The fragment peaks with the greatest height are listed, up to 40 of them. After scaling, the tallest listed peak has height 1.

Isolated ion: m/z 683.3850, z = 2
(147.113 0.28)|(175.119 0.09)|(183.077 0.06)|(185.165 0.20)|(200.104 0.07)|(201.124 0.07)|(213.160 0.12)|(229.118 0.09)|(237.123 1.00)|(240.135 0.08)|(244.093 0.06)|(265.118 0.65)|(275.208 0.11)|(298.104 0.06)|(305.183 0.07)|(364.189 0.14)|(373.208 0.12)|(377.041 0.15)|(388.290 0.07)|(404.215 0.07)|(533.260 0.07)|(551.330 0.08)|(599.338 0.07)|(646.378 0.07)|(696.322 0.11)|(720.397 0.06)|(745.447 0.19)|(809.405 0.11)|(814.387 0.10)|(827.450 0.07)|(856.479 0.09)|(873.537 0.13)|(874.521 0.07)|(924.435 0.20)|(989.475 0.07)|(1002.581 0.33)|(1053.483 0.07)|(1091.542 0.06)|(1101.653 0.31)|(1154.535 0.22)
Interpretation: TYVEKVEELKK, probability 99%
Modified residues: none; Theoretical neutral mass: 1364.7551 Da; Error: +0.2 ppm; Share of listed intensity explained: 59%; Stretches of unproven order: T1-Y2
Explained peaks:
(147.113 0.28) y(1)+|(175.119 0.09) ?|(183.077 0.06) ?|(185.165 0.20) ?|(200.104 0.07) ?|(201.124 0.07) VE-CO internal|(213.160 0.12) ?|(229.118 0.09) VE internal|(237.123 1.00) a(2)+|(240.135 0.08) ?|(244.093 0.06) ?|(265.118 0.65) b(2)+|(275.208 0.11) y(2)+|(298.104 0.06) ?|(305.183 0.07) ?|(364.189 0.14) b(3)+|(373.208 0.12) ?|(377.041 0.15) ?|(388.290 0.07) y(3)+|(404.215 0.07) ?|(533.260 0.07) ?|(551.330 0.08) y(9)++|(599.338 0.07) ?|(646.378 0.07) y(5)+|(696.322 0.11) ?|(720.397 0.06) b(6)+|(745.447 0.19) y(6)+|(809.405 0.11) ?|(814.387 0.10) ?|(827.450 0.07) ?|(856.479 0.09) ?|(873.537 0.13) y(7)+|(874.521 0.07) ?|(924.435 0.20) ?|(989.475 0.07) ?|(1002.581 0.33) y(8)+|(1053.483 0.07) ?|(1091.542 0.06) ?|(1101.653 0.31) y(9)+|(1154.535 0.22) ?
Looks chimeric with: VLTEDELGHPEK (2+, m/z 683.85): b(2)+ 213.16, y(3)+ 373.21, y(9)+ 1053.48, b(10)+ 1091.54, y(10)+ 1154.54

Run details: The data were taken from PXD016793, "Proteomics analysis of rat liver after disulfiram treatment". This one is from Rattus norvegicus. Conditions of this sample: strain: Sprague-Dawley; material: liver; treatment: none (standard diet alone); dose: 0 mg/kg body weight; medium: standard diet; time: 12 weeks. For digestion, trypsin was used. Tandem mass spectra were obtained on Q Exactive by means of HCD fragmentation.